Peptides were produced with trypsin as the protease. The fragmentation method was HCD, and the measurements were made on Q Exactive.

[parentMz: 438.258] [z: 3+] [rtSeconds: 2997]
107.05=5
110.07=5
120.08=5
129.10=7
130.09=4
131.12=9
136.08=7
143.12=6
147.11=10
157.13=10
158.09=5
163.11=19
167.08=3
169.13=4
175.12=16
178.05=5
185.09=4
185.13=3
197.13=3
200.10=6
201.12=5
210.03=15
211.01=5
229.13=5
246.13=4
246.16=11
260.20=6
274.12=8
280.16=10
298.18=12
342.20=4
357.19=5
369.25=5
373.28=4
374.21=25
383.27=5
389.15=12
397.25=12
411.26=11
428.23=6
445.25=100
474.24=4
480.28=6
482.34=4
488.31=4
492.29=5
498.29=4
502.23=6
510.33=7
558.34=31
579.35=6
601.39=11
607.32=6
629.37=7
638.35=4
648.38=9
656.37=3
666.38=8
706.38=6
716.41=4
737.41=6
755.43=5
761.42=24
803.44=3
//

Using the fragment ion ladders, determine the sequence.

Precursor (3+) at m/z 438.258: neutral mass 1311.752 Da.

From a start of water plus a proton (19.018), the y ions read from the C-terminal end:
y1 175.12: +156.10 = R
y2 246.16: +71.04 = A
y3 374.21: +128.05 = Q
y4 445.25: +71.04 = A
y5 558.34: +113.09 = L/I
y6 629.37: +71.03 = A
y7 716.41: +87.04 = S
y8 803.44: +87.03 = S
Final y -> MH+: 509.32 = a stretch of undetermined residues

From a start of one proton (1.007), the b ions read from the N-terminal end:
b2 197.13: +196.12 = possibly P + V (order not shown)
b4 397.25: +200.12 = possibly L/I + S, or T + V (order not shown)
b5 510.33: +113.08 = L/I
b ion 755.43: +245.10 = possibly M + N (order not shown)

So far the sequence reads <gap 196.12><gap 200.12>LSSALAQAR, with masses in place of the unread parts. Leu and Ile weigh the same, so both are written L.

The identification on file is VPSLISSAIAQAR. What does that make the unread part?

Gap 196.12 -> VP (196.121)
Gap 200.12 -> SL (200.116)
Calculated mass 1311.751 Da; observed 1311.752 Da.

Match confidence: 99%
Matched peaks: internal-AI-CO (157.13); y1-NH3 (158.09); internal-PS-H2O (167.08); a2 (169.13); y1 (175.12); internal-PS (185.09); internal-AI (185.13); b2 (197.13); internal-AQ (200.10); internal-SL (201.12); y2-NH3 (229.13); y2 (246.16); internal-PSL-H2O (280.16); internal-PSL (298.18); y3-NH3 (357.19); a4 (369.25); y3 (374.21); b4 (397.25); internal-PSLI (411.26); y4-NH3 (428.23); y4 (445.25); a5 (482.34); internal-PSLIS (498.29); b5 (510.33); y5 (558.34); b6-H2O (579.35); y6 (629.37); b7-H2O (666.38); y7 (716.41); b8-H2O (737.41); b8 (755.43); y8 (803.44)